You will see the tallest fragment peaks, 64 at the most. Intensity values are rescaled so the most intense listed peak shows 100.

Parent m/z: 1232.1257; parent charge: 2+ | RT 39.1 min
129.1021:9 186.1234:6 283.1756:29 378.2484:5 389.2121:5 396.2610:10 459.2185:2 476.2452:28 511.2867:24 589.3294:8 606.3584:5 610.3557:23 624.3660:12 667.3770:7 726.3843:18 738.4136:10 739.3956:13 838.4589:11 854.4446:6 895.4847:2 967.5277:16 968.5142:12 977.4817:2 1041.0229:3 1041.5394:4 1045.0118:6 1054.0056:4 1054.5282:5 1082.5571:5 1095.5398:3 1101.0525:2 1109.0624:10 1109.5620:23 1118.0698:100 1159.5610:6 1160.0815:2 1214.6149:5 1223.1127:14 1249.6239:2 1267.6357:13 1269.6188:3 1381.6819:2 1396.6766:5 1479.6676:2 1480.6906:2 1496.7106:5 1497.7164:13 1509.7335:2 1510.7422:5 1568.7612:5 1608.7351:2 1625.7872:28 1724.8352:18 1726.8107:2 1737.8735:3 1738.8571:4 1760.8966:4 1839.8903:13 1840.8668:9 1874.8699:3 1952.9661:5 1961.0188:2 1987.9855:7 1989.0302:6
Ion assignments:
y21++	1118.0698
PGK internal	283.1756
y4	476.2452
y15	1625.7872
b5	511.2867
PGKLDV internal	610.3557
y21-NH3++	1109.5620
y16	1724.8352
y6	726.3843
y8	967.5277
prec-H2O++	1223.1127
y11	1267.6357
y13	1497.7164
b7	739.3956
y17	1839.8903
b6	624.3660
b8	838.4589
PGKL internal	396.2610
y21-H2O++	1109.0624
y1-H2O	129.1021
y5	589.3294
b19	1987.9855
y7	854.4446
GK internal	186.1234
y9	1082.5571
b6-H2O	606.3584
y14	1568.7612
y18	1952.9661
y3	389.2121
b15	1496.7106
y12	1396.6766
b17	1737.8735
y19++	1041.0229
y4-NH3	459.2185
y13-NH3	1480.6906
y15-NH3	1608.7351
b15-NH3	1479.6676
b14	1381.6819
y11-H2O	1249.6239
b9	895.4847
Peptide matches:
#1 VEPGKLDVGATEGQDLQHISNQK | 0.99
Mods: none | Source protein: Aspartate-rich protein 1 (DRICH1, Q6PGQ1) | Protein positions: 44-66 | Protein's organism: Homo sapiens | Residues the ladder does not order: V1-E2, P3-G4, G13-Q14, N21-K23

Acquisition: The sample was taken from Homo sapiens. Peptides were fragmented with HCD.